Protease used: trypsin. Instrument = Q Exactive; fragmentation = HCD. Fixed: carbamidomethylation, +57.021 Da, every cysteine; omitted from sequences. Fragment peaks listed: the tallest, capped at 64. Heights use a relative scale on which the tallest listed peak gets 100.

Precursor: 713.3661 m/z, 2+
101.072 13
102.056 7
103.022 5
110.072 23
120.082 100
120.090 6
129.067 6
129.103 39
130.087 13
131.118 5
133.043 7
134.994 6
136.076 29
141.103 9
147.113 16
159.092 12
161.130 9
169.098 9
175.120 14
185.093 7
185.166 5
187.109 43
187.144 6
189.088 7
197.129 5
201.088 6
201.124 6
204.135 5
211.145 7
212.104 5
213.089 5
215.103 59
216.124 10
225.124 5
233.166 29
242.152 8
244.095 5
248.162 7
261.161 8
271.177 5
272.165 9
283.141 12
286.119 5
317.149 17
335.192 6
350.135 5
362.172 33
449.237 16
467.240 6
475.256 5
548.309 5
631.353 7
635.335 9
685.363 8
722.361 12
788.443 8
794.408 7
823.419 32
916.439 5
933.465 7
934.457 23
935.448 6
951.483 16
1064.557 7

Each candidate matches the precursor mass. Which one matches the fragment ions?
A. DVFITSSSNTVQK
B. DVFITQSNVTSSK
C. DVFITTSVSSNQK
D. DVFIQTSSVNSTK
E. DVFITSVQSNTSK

Best fit: D

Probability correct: 0.99
Explained peaks: 101.072 -> Imm-Q; 120.082 -> Imm-F; 129.103 -> y1-H2O; 130.087 -> y1-NH3; 147.113 -> y1; 187.109 -> a2; 189.088 -> internal-TS; 215.103 -> b2; 233.166 -> internal-FI-CO; 242.152 -> internal-IQ; 248.162 -> y2; 261.161 -> internal-FI; 317.149 -> internal-QTS; 335.192 -> y3; 362.172 -> b3; 449.237 -> y4; 467.240 -> y9-H2O(2+); 475.256 -> b4; 548.309 -> y5; 635.335 -> y6; 722.361 -> y7; 823.419 -> y8; 933.465 -> y9-H2O; 934.457 -> y9-NH3; 951.483 -> y9; 1064.557 -> y10